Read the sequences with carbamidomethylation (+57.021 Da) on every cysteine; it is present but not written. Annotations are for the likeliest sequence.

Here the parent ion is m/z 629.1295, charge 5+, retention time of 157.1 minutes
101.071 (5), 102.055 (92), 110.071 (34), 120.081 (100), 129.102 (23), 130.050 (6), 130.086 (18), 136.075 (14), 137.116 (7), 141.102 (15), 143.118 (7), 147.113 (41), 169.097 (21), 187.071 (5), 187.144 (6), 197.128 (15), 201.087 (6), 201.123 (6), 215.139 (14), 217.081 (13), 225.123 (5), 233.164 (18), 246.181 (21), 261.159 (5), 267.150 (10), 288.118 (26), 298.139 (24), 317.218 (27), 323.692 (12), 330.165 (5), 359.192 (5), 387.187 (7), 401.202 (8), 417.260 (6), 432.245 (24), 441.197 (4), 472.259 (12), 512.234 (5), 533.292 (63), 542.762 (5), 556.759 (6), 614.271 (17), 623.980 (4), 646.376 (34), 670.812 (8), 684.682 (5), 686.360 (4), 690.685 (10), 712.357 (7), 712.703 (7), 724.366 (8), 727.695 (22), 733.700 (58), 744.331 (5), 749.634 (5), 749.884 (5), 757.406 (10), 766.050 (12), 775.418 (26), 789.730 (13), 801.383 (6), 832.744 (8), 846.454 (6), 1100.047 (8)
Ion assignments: 147.113 y1; 246.181 y2; 317.218 y3; 432.245 y4; 533.292 y5; 267.150 y5++; 646.376 y6; 323.692 y6++; 775.418 y7; 846.454 y8; 472.259 y9++; 261.159 b2; 417.260 b3; 686.360 b6; 801.383 b7; 401.202 b7++; 556.759 b10++; 614.271 b11++; 670.812 b12++; 744.331 b13++; 623.980 b16+++; 690.685 b18+++; 1100.047 b19++; 733.700 b19+++; 766.050 b20+++; 789.730 b21+++; 832.744 b22+++; 129.102 y1-H2O; 130.086 y1-NH3; 757.406 y7-H2O; 233.164 a2; 141.102 PA-CO internal; 169.097 PA internal; 187.071 DA internal; 187.144 LT-CO internal; 197.128 LT-H2O internal; 201.087 AE internal; 201.123 LS internal; 215.139 LT internal; 217.081 SE internal; 288.118 TDA internal; 298.139 EPA internal; 330.165 LSE internal; 387.187 TDAV internal; 102.055 immonium E; 110.071 immonium H; 120.081 immonium F
Match: FLRPGDDSSHDLM[+15.9949]LLRLSEPAELTDAVK (prob. 99%)
Modifications: oxidation on M13 | Backbone bonds with an ion: 19 of 27 | Taxon: Homo sapiens | Neutral mass: 3140.611 Da

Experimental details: Sample from Homo sapiens. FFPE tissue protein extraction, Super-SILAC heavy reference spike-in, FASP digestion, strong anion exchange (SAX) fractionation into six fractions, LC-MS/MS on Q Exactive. Recorded for this sample: material: prostate tissue (FFPE radical prostatectomy); extract: whole cell protein extract, SAX fractionated; method: Super-SILAC spike-in reference, Q Exactive. Peptides were produced with trypsin as the protease. Peptides were fragmented with HCD.